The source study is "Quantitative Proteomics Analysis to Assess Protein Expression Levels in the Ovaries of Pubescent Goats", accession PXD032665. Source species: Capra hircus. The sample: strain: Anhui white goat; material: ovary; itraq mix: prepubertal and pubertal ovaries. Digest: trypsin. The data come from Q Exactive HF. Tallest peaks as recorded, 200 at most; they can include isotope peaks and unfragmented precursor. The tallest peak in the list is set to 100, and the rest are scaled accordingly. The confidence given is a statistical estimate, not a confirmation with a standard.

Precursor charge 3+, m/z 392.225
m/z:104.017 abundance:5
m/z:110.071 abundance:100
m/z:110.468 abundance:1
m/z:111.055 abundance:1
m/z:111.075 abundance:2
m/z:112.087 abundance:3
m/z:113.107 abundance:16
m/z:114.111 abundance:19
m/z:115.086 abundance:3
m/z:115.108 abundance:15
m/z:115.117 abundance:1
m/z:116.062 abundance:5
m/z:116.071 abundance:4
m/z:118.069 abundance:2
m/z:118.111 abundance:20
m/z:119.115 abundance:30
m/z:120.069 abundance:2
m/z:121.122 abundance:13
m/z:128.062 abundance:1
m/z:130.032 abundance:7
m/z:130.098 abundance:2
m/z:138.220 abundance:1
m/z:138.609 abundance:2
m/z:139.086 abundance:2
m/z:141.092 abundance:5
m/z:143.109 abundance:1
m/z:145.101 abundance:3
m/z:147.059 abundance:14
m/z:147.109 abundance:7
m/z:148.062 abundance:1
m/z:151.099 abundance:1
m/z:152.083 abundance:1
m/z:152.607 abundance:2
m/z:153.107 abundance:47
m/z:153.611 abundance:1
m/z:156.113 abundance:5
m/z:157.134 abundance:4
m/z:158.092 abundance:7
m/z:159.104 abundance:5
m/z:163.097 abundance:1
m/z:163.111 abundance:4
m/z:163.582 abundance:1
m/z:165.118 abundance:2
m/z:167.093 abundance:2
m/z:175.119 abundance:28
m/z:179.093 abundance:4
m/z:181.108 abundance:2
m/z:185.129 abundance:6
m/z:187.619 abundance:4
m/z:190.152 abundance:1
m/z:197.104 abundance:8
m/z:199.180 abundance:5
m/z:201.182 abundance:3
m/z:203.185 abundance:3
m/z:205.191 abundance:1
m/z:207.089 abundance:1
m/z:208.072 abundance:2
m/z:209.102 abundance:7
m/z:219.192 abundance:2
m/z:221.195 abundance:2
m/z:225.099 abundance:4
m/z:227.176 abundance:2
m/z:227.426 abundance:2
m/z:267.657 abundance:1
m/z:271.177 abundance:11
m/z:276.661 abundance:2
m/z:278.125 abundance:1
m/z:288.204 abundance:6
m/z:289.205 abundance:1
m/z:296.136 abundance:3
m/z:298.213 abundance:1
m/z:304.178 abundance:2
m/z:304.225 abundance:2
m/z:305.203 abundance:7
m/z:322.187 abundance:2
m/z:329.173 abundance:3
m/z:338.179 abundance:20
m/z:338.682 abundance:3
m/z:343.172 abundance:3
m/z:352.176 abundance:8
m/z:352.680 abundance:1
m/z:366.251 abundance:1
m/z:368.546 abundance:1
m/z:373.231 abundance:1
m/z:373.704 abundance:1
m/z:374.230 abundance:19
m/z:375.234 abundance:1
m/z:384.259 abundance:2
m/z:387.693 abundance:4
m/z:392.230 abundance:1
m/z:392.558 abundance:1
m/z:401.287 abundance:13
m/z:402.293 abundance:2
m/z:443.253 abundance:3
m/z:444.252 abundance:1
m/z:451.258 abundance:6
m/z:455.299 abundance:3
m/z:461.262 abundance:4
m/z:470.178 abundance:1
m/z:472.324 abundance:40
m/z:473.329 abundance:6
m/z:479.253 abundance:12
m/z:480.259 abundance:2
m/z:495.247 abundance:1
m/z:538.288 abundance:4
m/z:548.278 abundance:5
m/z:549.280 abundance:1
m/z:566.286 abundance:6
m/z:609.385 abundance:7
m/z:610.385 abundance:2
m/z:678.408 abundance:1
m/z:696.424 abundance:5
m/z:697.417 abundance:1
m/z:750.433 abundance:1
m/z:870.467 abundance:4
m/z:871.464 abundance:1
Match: [iTRAQ8plex]-C[Propionamide]SHALIR (high, 90%)
Mods: an iTRAQ 8-plex tag on the N-terminus and propionamide on C1 | Theoretical neutral mass: 1173.6595 Da | Precursor neutral mass: 1173.653 Da | Order not fixed by the main ion series: none
Matched peaks:
imm H: 110.07
imm H 13C: 111.08
imm R-NH3: 112.09
reporter ion: 113.11
reporter ion: 114.11
reporter ion: 115.11
reporter ion: 115.12
reporter ion: 118.11
reporter ion: 119.12
reporter ion: 121.12
internal AL-CO: 157.13
y1-NH3: 158.09
y1: 175.12
internal HA-CO: 181.11
internal AL: 185.13
internal SH-CO: 197.10
internal LI-CO: 199.18
internal SH-H2O: 207.09
internal HA: 209.10
internal SH: 225.10
internal LI: 227.18
y2-NH3: 271.18
internal SHA-H2O: 278.13
y2: 288.20
y2 13C: 289.21
internal SHA: 296.14
internal ALI: 298.21
internal HAL: 322.19
b3-H2O++: 343.17
b3++: 352.18
b3++ 13C: 352.68
y3-NH3: 384.26
b4++: 387.69
parent+++: 392.23
y3: 401.29
y3 13C: 402.29
a1: 451.26
y4-NH3: 455.30
y4: 472.32
y4 13C: 473.33
b1: 479.25
b1 13C: 480.26
a2: 538.29
b2-H2O: 548.28
b2-H2O 13C: 549.28
b2: 566.29
y5: 609.39
y5 13C: 610.39
y6-H2O: 678.41
y6: 696.42